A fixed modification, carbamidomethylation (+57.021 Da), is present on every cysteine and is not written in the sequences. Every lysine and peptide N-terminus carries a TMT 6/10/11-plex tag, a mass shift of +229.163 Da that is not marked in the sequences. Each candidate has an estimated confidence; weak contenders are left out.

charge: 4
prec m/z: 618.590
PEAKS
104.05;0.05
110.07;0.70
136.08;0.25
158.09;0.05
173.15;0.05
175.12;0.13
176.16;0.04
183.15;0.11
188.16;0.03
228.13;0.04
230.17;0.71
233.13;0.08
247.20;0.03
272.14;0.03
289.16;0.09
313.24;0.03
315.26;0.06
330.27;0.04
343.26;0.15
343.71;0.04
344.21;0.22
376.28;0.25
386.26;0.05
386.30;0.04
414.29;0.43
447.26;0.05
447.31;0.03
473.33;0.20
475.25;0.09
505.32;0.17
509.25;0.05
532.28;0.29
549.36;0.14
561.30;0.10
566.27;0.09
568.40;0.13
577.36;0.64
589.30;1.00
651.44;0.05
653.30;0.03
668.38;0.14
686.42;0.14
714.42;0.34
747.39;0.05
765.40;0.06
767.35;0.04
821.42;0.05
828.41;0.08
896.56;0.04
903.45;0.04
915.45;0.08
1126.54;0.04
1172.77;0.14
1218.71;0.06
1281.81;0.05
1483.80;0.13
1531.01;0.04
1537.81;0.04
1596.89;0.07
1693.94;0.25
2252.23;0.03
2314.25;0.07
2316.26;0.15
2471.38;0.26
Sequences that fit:
  LAYHPLKM[+15.9949]QSCYEK (prob. 99%)
Molecular formula: C103[13C]12H182N23[15N]3O29S2; Explained intensity: 56%; Source protein: Protein Niban 2 (NIBAN2, Q96TA1)
Matched peaks: 104.05 -> immonium M, 110.07 -> immonium H, 136.08 -> immonium Y, 230.17 -> whole tag, 315.26 -> a1, 343.26 -> b1, 376.28 -> y1, 386.30 -> a2, 414.29 -> b2, 505.32 -> y2, 549.36 -> a3, 568.40 -> internal PLK, 577.36 -> b3, 668.38 -> y3, 686.42 -> a4, 714.42 -> b4, 765.40 -> y8-H2O^2, 828.41 -> y4, 915.45 -> y5, 1126.54 -> y7-CH4SO, 1281.81 -> b7, 1483.80 -> y8-CH4SO, 1596.89 -> y9-CH4SO, 1693.94 -> y10-CH4SO

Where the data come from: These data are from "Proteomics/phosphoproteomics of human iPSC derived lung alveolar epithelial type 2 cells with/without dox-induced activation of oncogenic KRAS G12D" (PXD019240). Material from Homo sapiens was analysed. Experimental condition: strain: iPSC line with NKX2-1 GFP and SFTPC tdTomato reporters; material: iPSC-derived alveolar epithelial type 2 cells; genotype: doxycycline-inducible KRAS G12D in AAVS1; extract: whole proteome; tmt mix: doxycycline vs vehicle. Proteolysis was carried out with trypsin. These spectra were measured on Q Exactive HF-X. The peak lists were processed by MaxQuant, which moves fragments of known charge to their 1+ m/z.